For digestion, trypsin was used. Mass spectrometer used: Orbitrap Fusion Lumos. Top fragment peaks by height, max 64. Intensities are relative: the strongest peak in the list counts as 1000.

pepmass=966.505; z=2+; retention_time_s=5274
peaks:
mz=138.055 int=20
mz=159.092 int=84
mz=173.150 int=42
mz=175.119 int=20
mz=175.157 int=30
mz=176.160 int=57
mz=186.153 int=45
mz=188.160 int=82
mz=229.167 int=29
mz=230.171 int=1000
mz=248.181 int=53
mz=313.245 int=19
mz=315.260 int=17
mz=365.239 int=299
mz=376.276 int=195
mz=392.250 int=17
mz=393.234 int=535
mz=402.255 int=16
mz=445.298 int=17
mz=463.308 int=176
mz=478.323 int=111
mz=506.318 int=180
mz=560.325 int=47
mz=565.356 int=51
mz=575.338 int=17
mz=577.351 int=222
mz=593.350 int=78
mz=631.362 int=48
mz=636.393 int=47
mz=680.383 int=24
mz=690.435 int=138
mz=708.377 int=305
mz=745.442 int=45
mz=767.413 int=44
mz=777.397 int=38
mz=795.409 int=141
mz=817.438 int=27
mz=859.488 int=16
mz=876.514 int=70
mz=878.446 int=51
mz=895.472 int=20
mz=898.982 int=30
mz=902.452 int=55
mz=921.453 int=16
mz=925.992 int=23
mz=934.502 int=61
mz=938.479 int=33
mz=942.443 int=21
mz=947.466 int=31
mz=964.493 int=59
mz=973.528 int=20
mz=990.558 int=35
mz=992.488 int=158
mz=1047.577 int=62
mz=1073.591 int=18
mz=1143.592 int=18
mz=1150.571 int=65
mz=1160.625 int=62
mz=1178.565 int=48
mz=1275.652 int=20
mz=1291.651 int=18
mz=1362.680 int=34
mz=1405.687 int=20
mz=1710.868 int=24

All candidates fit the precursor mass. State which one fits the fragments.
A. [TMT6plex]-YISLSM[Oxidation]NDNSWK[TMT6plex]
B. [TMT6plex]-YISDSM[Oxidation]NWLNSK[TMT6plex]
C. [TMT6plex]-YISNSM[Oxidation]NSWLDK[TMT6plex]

[TMT6plex]-YISDSM[Oxidation]NWLNSK[TMT6plex], choice B. Matched b and y ions per candidate: 6 for A, 12 for B and 4 for C.

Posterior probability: 0.99
Ions assigned:
mz,ion
376.276,y_1+ +K[TMT6plex]
463.308,y_2+ +S
577.351,y_3+ +N
690.435,y_4+ +L
876.514,y_5+ +W
990.558,y_6+ +N
393.234,b_1+ +[TMT6plex]-Y
506.318,b_2+ +I
593.350,b_3+ +S
708.377,b_4+ +D
795.409,b_5+ +S
942.443,b_6+ +M[Oxidation]
445.298,y_2-H2O+
560.325,y_3-NH3+
859.488,y_5-NH3+
973.528,y_6-NH3+
1073.591,y_7-CH4SO+
1160.625,y_8-CH4SO+
1275.652,y_9-CH4SO+
1362.680,y_10-CH4SO+
575.338,b_3-H2O+
777.397,b_5-H2O+
878.446,b_6-CH4SO+
992.488,b_7-CH4SO+
1178.565,b_8-CH4SO+
1291.651,b_9-CH4SO+
1405.687,b_10-CH4SO+
365.239,a_1+
478.323,a_2+
565.356,a_3+
680.383,a_4+
767.413,a_5+
934.502,parent-CH4SO++
159.092,imm(W)
230.171,intact tag